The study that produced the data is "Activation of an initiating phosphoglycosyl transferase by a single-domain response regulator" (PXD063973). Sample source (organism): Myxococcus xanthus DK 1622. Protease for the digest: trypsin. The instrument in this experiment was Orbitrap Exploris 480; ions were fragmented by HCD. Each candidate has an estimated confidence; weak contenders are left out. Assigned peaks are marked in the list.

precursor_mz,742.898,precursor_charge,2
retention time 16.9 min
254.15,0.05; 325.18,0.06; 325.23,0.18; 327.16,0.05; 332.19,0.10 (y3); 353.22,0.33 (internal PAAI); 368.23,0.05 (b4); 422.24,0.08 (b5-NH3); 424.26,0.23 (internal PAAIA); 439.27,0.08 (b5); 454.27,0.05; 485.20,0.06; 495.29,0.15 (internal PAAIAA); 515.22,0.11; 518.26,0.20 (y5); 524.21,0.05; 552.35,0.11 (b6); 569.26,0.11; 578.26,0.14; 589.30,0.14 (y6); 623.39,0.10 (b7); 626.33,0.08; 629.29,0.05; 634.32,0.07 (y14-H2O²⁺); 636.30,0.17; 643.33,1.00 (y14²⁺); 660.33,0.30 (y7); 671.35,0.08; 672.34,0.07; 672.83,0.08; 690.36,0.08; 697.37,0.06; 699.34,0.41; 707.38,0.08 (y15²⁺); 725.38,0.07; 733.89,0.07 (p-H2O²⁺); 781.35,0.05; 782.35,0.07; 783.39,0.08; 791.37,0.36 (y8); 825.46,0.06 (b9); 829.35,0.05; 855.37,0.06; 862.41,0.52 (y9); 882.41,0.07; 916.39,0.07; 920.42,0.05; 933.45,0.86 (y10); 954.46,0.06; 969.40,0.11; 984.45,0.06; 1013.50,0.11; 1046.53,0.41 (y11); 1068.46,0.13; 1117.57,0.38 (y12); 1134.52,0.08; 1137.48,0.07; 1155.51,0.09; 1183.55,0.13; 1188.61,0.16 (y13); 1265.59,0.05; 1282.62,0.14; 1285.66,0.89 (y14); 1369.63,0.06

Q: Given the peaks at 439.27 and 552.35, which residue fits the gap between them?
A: They sit 113.08 apart, and that matches leucine or isoleucine (L/I) (residue mass 113.08).

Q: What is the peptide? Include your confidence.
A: AKPAAIAAMAAGEQGK
Confidence: 99%

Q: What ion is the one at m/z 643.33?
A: The annotation at m/z 643.33 is y14²⁺, which stands for the last 14 residues (PAAIAAMAAGEQGK), charge 2+.

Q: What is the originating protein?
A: DSBA-like thioredoxin domain protein (MXAN_3206, Q1D7G6), residues 14 to 29.

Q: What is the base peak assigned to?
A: mz=643.33; ion=y14²⁺; description=the last 14 residues (PAAIAAMAAGEQGK), charge 2+